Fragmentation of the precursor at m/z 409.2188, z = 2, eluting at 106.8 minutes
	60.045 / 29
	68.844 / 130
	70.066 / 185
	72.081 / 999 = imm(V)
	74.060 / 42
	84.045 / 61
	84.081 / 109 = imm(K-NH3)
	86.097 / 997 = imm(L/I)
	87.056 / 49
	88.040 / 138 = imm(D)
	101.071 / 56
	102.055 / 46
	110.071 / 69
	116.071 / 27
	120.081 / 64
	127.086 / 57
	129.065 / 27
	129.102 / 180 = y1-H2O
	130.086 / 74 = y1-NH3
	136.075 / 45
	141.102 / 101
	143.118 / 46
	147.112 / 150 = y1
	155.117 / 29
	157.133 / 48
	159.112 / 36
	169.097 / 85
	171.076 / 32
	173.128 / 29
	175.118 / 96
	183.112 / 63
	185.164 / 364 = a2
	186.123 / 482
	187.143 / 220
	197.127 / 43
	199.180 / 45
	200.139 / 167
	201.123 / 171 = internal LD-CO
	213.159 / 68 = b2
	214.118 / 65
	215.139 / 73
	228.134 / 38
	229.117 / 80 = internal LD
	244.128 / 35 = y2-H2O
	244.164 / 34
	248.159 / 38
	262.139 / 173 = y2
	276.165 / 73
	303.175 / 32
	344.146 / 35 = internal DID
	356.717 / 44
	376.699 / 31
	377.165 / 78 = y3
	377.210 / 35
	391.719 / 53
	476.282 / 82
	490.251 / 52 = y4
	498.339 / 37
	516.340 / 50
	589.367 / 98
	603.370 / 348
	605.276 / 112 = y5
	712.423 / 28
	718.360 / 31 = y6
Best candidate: VLDIDDK
P(correct): 0.50
Alternatives: VIDIDDK (0.50)
The sequence fits with Ile and with Leu.
Precursor neutral mass: 816.423 Da

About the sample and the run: The sample is from Danio rerio. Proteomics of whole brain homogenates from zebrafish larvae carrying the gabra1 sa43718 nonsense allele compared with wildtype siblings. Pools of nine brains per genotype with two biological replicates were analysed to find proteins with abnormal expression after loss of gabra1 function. Experimental condition: material: whole brain homogenate. The sample was digested using trypsin. Run on Q Exactive.